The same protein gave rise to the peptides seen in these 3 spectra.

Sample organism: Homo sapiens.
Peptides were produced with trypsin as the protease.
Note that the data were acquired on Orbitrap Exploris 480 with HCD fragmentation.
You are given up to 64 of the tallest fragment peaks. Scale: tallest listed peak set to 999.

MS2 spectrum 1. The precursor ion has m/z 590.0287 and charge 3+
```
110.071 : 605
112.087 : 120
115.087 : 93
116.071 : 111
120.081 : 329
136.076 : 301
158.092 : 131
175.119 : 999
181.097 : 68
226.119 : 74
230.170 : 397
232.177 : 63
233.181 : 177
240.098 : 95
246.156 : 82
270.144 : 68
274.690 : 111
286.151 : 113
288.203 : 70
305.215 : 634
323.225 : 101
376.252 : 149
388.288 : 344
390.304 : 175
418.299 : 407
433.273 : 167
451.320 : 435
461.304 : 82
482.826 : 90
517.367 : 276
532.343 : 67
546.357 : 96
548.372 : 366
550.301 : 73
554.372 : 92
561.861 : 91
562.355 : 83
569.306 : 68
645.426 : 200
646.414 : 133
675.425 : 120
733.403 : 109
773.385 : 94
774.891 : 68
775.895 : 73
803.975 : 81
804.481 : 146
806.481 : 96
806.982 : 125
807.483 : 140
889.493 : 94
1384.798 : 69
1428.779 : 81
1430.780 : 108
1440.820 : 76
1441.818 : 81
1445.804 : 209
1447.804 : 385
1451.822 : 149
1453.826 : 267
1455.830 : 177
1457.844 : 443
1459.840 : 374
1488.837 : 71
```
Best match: [TMTpro]-LNK[TMTpro]ASINMLR (confidence 0.99)
Explained peaks:
112.087	imm. R-NH3
158.092	y1-NH3
175.119	y1
288.203	y2
305.215	whole tag
390.304	a1
418.299	b1
482.826	b3²⁺
532.343	b2
561.861	b5²⁺
675.425	b7²⁺
733.403	y6

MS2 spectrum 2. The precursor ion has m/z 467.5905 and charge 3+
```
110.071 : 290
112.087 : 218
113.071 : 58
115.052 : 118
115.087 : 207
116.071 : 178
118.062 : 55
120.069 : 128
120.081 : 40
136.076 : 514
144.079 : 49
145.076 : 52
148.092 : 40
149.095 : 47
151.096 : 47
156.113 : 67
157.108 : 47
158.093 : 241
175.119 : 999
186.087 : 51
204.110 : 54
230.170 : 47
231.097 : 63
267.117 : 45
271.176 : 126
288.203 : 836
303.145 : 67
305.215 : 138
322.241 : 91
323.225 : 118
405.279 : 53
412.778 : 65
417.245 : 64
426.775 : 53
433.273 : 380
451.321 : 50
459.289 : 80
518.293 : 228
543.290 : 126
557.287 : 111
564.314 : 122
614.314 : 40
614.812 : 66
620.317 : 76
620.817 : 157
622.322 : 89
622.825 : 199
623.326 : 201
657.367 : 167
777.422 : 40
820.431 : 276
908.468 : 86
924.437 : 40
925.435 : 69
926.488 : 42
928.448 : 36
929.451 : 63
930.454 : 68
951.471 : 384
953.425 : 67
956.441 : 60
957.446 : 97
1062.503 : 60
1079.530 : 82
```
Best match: [TMTpro]-QMYRTEIR (confidence 0.99)
Explained peaks:
112.087	imm. R-NH3
136.076	imm. Y
157.108	y1-H2O
158.093	y1-NH3
175.119	y1
231.097	int. TE
271.176	y2-NH3
288.203	y2
305.215	whole tag
405.279	a1
417.245	y3
433.273	b1
518.293	y4
557.287	b6²⁺
564.314	b2
657.367	y5-NH3
820.431	y6-NH3
951.471	y7-NH3

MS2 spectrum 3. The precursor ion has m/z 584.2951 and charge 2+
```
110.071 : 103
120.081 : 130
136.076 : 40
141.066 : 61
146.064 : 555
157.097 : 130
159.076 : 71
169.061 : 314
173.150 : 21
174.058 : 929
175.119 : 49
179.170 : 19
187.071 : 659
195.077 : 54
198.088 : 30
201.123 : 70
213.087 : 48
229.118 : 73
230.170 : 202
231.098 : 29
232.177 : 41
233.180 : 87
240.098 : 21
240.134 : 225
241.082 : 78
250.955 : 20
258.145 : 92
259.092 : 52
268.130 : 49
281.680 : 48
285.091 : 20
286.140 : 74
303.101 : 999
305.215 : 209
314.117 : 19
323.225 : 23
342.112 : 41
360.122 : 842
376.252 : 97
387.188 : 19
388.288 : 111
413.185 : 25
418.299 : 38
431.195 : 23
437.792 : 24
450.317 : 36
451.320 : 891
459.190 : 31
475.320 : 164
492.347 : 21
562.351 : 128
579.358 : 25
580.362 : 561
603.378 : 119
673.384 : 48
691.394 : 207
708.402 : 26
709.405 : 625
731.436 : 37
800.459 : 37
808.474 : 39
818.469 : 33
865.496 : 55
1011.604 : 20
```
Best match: [Acetyl]-MEGVEEK[TMTpro] (confidence 0.99)
Explained peaks:
146.064	a1
157.097	int. GV
159.076	int. EG-CO
169.061	int. EG-H2O
174.058	b1
187.071	int. EG
201.123	int. VE-CO
229.118	int. VE
231.098	int. EE-CO
241.082	int. EE-H2O
259.092	int. EE
268.130	int. EGV-H2O
285.091	b2-H2O
286.140	int. EGV
303.101	b2
305.215	whole tag
342.112	b3-H2O
360.122	b3
431.195	a4
451.320	y1
459.190	b4
562.351	y2-H2O
580.362	y2
691.394	y3-H2O
709.405	y3
808.474	y4
865.496	y5

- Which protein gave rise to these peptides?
  Large ribosomal subunit protein uL30 (RPL7, P18124).

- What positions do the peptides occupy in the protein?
  MEGVEEK (1-7), QMYRTEIR (63-70), LNKASINMLR (125-134).

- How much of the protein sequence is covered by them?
  10% (25 of 248 residues).